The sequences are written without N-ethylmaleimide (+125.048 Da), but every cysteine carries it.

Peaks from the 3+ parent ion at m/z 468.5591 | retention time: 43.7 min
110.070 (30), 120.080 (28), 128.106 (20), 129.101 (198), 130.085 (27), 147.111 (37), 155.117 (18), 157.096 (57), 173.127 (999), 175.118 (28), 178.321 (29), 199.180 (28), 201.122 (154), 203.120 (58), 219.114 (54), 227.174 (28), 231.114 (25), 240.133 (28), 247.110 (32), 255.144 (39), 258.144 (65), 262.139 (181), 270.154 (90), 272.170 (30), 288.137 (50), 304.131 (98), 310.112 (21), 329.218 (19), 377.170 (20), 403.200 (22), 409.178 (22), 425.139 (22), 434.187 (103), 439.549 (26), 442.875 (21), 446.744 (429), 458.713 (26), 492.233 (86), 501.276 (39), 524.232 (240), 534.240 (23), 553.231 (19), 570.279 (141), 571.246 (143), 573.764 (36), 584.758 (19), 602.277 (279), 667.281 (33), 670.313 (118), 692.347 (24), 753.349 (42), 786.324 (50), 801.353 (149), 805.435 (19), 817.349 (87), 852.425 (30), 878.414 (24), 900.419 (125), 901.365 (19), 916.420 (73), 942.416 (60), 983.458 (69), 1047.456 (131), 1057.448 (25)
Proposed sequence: SLGVMVM(+15.99)VHGDDK (0.98)
Molecular formula: C58H98N16O20S2; Calculated monoisotopic mass: 1402.6585 Da; Share of listed intensity explained: 70%; Backbone bonds with an ion: 12 of 12; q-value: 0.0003; Precursor neutral mass: 1402.655 Da; Order not shown by the fragments: none
Fragment assignments: 110.070 immonium H, 129.101 y1-H2O+, 130.085 y1-NH3+, 147.111 y1+, 157.096 int GV, 173.127 a2+, 201.122 b2+, 203.120 int VM-CO, 219.114 int VM(+15.99)-CO, 231.114 int VM, 240.133 b3-H2O+, 247.110 int VM(+15.99), 258.144 b3+, 262.139 y2+, 288.137 int GVM, 310.112 int HGD, 377.170 y3+, 409.178 y7++, 425.139 int HGDD, 434.187 y4+, 439.549 y12+++, 458.713 y8++, 492.233 y9-CH4SO++, 524.232 y9++, 553.231 y5-H2O+, 570.279 y11-CH4SO++, 571.246 y5+, 573.764 y10++, 602.277 y11++, 670.313 y6+, 753.349 y7-CH4SO+, 817.349 y7+, 916.420 y8+, 983.458 y9-CH4SO+, 1047.456 y9+

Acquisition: The study's record names Yarrowia lipolytica and Rhodotorula toruloides. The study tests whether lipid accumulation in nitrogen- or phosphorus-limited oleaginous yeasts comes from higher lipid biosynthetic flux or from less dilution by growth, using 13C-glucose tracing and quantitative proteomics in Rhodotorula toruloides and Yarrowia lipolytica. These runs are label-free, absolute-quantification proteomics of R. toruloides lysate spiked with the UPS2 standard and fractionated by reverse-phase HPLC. Sample details: strain: IFO0880; material: cells; method: label-free data-dependent acquisition, Orbitrap Fusion Lumos. Proteolytic enzyme: trypsin. These are HCD spectra.